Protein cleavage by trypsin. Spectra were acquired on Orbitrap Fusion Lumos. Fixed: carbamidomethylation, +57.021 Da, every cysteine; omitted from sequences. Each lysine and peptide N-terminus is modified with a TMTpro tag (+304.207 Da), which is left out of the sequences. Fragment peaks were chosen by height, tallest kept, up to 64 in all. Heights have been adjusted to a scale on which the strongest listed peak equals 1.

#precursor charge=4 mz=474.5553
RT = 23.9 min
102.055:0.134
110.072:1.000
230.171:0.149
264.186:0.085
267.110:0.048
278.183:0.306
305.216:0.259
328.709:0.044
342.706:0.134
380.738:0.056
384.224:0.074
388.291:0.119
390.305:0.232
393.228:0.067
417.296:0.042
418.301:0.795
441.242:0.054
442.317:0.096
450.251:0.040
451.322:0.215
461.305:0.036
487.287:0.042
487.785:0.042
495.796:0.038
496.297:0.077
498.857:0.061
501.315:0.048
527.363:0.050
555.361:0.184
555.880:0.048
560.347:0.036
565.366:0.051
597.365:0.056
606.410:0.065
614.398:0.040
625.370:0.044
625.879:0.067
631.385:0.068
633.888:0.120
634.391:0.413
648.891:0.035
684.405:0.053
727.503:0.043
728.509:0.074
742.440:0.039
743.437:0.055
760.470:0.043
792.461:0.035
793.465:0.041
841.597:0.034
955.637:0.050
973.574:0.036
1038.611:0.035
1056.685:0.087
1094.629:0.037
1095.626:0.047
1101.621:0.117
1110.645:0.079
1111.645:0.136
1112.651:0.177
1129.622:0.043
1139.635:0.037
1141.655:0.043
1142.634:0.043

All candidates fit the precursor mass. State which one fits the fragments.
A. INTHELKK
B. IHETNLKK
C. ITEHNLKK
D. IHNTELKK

IHETNLKK, choice B.

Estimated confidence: almost certain
Identified fragments: y1 (451.322) | y2²⁺ (442.317) | y3²⁺ (498.857) | y4²⁺ (555.880) | y5²⁺ (606.410) | b1 (418.301) | b2 (555.361) | b2²⁺ (278.183) | b3 (684.405) | b3²⁺ (342.706) | b4²⁺ (393.228) | b5²⁺ (450.251) | b4-H2O²⁺ (384.224) | b5-H2O²⁺ (441.242) | a1 (390.305) | a2 (527.363) | internal HE (267.110) | E immonium (102.055) | H immonium (110.072) | intact tag (305.216)